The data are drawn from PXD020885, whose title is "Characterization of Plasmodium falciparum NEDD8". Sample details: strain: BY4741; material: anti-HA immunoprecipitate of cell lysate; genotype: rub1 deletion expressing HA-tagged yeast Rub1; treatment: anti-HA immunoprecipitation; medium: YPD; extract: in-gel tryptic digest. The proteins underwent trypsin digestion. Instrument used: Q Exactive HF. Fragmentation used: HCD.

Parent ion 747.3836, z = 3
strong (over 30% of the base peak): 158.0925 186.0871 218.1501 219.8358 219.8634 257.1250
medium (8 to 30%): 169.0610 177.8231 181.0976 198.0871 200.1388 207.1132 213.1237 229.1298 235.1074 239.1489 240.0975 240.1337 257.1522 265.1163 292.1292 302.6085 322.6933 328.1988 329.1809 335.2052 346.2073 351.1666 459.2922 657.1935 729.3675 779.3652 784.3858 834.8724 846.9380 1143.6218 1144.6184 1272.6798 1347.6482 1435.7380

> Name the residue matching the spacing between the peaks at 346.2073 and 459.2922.
Peak-to-peak difference 113.0849; matches leucine or isoleucine (L/I), residue mass 113.0841.

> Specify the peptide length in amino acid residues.
19 amino acid residues.

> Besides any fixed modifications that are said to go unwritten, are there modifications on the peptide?
The answer is no.

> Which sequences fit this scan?
NAAYQKEYETAERNIIQAK
Confidence in the match: 0.99

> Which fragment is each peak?
y2 = 218.1501; y3 = 346.2073; y4 = 459.2922; y11 = 1272.6798; y12 = 1435.7380; y14^2 = 846.9380; b2 = 186.0871; b3 = 257.1250; b14^2 = 834.8724; y2-18 = 200.1388; y3-18 = 328.1988; y3-17 = 329.1809; y6-17^2 = 335.2052; b2-17 = 169.0610; b3-17 = 240.0975; a2 = 158.0925; a3 = 229.1298; internal AY-28 = 207.1132; internal AY = 235.1074; internal YQ = 292.1292

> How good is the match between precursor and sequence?
Theoretical m/z = 747.3817, thus error = +2.5 ppm.

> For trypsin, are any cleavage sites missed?
The chain stayed uncut after K6 and R13, which makes 2.

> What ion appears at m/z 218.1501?
The m/z 218.1501 peak is y2, meaning the last 2 residues (AK), charge 1+.